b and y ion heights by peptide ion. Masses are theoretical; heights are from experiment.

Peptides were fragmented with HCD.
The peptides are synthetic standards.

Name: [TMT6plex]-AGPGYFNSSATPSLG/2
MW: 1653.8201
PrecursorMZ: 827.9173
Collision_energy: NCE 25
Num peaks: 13
189.123 6 y2
276.155 5 y3
301.207 6 b1
358.229 2 b2
373.208 100 y4
474.256 15 y5
675.366 15 b5
822.435 11 b6
936.478 10 b7
1023.510 7 b8
1110.542 10 b9
1181.579 19 b10
1282.627 70 b11

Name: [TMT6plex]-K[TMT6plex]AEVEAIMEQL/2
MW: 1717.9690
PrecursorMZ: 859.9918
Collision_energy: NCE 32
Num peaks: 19
132.102 2 y1
260.160 10 y2
389.203 2 y3
508.313 29 b5^2
520.244 3 y4
543.832 94 b6^2
587.428 6 b1
600.374 100 b7^2
658.465 2 b2
665.894 42 b8^2
730.415 55 b9^2
787.508 6 b3
794.444 22 b10^2
886.576 5 b4
1015.619 9 b5
1086.656 18 b6
1199.740 17 b7
1330.781 7 b8
1459.823 6 b9

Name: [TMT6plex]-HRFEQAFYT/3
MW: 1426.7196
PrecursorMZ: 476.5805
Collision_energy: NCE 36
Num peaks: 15
120.066 31 y1
262.169 3 b2^2
283.129 5 y2
335.703 1 b3^2
367.229 3 b1
400.224 33 b4^2
464.254 100 b5^2
499.772 79 b6^2
523.330 3 b2
573.306 26 b7^2
654.838 1 b8^2
799.441 6 b4
927.500 12 b5
998.537 19 b6
1145.605 5 b7

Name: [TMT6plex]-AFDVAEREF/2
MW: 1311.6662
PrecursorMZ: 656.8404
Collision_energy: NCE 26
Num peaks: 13
166.086 7 y1
301.207 16 b1
448.276 4 b2
451.230 20 y3
509.780 35 b7^2
563.303 94 b3
574.301 33 b8^2
662.371 18 b4
733.408 23 b5
750.378 100 y6
862.451 32 b6
865.405 8 y7
1012.473 24 y8

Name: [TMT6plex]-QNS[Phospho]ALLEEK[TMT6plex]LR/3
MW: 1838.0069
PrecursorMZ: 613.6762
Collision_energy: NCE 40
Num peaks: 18
175.119 100 y1
288.203 15 y2
323.234 37 y3^2
358.229 50 b1
387.755 52 y4^2
452.277 14 y5^2
472.272 27 b2
508.819 27 y6^2
565.361 18 y7^2
600.879 31 y8^2
645.461 9 y3
710.307 3 b4
823.391 9 b5
832.955 3 b10^2
903.546 15 y5
1016.630 16 y6
1129.714 9 y7
1200.751 5 y8